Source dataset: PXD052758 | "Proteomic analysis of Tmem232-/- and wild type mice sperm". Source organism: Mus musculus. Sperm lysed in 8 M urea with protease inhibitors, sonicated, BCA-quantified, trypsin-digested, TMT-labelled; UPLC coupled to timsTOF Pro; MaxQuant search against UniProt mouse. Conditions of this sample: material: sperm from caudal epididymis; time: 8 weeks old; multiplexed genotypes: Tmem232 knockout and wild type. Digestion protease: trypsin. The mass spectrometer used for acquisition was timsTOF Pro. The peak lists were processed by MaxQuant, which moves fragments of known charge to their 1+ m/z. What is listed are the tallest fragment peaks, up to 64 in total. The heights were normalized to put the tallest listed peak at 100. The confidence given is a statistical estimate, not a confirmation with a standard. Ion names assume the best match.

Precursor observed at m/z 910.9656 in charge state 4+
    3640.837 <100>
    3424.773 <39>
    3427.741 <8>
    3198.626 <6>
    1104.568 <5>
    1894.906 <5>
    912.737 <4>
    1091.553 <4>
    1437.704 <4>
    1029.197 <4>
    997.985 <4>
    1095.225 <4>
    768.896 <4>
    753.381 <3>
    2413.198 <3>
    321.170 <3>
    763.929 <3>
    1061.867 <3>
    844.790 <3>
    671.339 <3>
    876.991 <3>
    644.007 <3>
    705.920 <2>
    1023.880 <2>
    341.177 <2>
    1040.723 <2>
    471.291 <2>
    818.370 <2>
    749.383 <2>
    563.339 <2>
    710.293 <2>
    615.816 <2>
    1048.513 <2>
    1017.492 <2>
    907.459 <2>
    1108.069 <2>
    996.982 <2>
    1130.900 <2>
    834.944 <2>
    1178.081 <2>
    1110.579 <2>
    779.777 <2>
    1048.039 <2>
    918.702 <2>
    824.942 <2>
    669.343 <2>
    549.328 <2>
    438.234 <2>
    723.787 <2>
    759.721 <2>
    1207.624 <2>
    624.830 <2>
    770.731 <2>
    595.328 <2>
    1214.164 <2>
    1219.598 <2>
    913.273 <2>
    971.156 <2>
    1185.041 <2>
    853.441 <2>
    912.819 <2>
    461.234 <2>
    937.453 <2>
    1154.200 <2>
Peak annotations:
  471.291 y4
  595.328 y10^2
  749.383 y13^2 +NHG
  996.982 y18^2
  2413.198 y22
  3424.773 y31
  824.942 b15^2
  753.381 b21^3
  1095.225 b30^3
  341.177 y3-NH3
  3640.837 p
  438.234 int(PKDP)
Rank 1: TDPKDPANYILHAVLVHSGDNHGGHYVVYLNPK [90%]
Mods: none | Calculated monoisotopic mass: 3639.8223 Da | Share of listed intensity explained: 54% | Cleavages seen: 8 of 32 | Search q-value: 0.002 | Source protein: Ubiquitin carboxyl-terminal hydrolase 7 (Usp7, Q6A4J8) | Position in protein: 441-473 | Organism: Mus musculus | Observed mass: 3639.833 Da | Residues whose order the peaks leave open: T1-D2, P3-L11, H12-L15, V16-D20, H22-G23, G24-Y29, N31-K33